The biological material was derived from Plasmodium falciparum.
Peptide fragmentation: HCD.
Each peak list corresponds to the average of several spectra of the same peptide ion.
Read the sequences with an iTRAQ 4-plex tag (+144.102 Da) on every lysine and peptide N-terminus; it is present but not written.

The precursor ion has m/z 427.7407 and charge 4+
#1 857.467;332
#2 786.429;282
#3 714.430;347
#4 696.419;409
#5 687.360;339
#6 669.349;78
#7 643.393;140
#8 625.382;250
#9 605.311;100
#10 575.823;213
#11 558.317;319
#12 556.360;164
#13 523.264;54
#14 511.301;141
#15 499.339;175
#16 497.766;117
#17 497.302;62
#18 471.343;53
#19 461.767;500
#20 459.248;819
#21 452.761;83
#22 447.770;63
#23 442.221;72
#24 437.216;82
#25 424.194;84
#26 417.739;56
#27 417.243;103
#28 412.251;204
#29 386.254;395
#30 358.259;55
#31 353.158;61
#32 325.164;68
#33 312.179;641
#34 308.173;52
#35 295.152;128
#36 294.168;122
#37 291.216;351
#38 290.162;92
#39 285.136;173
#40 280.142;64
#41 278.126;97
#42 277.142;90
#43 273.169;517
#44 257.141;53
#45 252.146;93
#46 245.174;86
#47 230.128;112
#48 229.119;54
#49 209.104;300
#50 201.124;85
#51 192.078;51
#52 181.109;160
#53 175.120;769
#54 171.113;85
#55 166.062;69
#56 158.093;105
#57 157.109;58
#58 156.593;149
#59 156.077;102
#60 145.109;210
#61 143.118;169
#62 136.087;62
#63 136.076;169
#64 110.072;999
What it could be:
1. QLLGSAHAVEVFHR, 99%
Molecular formula: C74[13C]3H122N23[15N]O20
Monoisotopic mass: 1706.9338 Da
Bonds covered: 13 of 13
Interpreted peaks:
* 110.072 = H immonium
* 143.118 = int. LG-28
* 145.109 = tag ion
* 156.593 = y(2)^2
* 157.109 = y(1)-18
* 158.093 = y(1)-17
* 171.113 = int. LG
* 175.120 = y(1)
* 181.109 = int. AH-28
* 201.124 = int. VE-28
* 209.104 = int. AH
* 229.119 = int. VE
* 230.128 = y(3)^2
* 245.174 = a(1)
* 257.141 = int. FH-28
* 273.169 = b(1)
* 280.142 = int. AHA
* 285.136 = int. FH
* 294.168 = y(2)-18
* 295.152 = y(2)-17
* 308.173 = int. HAV
* 312.179 = y(2)
* 353.158 = int. GSAH
* 358.259 = a(2)
* 386.254 = b(2)
* 417.243 = b(7)-18^2
* 417.739 = b(7)-17^2
* 437.216 = int. HAVE
* 442.221 = y(3)-17
* 452.761 = b(8)-18^2
* 459.248 = y(3)
* 461.767 = b(8)^2
* 471.343 = a(3)
* 497.766 = y(8)^2
* 499.339 = b(3)
* 511.301 = b(9)^2
* 556.360 = b(4)
* 558.317 = y(4)
* 575.823 = b(10)^2
* 605.311 = y(11)^2
* 625.382 = b(5)-18
* 643.393 = b(5)
* 669.349 = y(5)-18
* 687.360 = y(5)
* 696.419 = b(6)-18
* 714.430 = b(6)
* 786.429 = y(6)
* 857.467 = y(7)